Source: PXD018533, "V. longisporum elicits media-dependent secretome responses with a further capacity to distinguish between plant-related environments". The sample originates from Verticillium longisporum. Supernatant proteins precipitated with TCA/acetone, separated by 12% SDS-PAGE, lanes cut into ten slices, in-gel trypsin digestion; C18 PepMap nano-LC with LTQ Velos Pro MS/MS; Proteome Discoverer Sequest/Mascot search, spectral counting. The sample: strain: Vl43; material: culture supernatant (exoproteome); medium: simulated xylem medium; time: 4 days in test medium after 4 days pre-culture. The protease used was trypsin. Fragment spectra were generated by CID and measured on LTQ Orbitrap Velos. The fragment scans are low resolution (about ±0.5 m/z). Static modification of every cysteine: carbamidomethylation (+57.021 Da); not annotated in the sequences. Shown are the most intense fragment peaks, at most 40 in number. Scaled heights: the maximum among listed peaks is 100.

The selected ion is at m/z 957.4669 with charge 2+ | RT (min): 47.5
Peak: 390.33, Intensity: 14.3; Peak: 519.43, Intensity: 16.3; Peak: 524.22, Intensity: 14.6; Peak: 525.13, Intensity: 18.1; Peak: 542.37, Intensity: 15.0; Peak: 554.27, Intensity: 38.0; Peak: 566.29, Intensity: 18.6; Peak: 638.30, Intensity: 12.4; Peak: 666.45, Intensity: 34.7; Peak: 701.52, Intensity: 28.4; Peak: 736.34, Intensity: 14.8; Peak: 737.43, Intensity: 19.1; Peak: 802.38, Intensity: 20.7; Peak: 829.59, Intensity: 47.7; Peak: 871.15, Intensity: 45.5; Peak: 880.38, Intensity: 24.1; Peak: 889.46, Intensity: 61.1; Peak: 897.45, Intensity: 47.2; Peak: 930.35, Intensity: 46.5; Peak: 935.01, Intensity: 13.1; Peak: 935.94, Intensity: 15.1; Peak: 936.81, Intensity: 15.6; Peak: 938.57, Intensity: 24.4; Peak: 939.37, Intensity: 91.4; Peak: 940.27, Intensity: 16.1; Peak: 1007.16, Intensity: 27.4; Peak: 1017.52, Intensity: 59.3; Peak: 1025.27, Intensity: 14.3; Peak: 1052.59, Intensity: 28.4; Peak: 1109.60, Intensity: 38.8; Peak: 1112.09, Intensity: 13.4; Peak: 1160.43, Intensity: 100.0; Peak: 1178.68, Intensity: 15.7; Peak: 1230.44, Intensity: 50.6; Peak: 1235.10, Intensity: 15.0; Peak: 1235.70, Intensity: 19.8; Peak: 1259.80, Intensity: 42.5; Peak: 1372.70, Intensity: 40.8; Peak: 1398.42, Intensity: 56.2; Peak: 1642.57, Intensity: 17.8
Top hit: ENAQVLVE[+14.0157]STYFENTR
Est. probability: 90%
Mods: methylation on E8; Calculated monoisotopic mass: 1912.9167 Da; Cleavages seen: 9 of 15; Measured neutral mass: 1912.919 Da
Labelled peaks: 390.33 y3; 519.43 y4; 666.45 y5; 829.59 y6; 930.35 y7; 1017.52 y8; 1160.43 y9; 1259.80 y10; 1372.70 y11; 542.37 b5; 897.45 b8; 524.22 b5-H2O; 525.13 b5-NH3; 638.30 b6-NH3; 737.43 b7-NH3; 880.38 b8-NH3; 736.34 b7-H2O or y12^2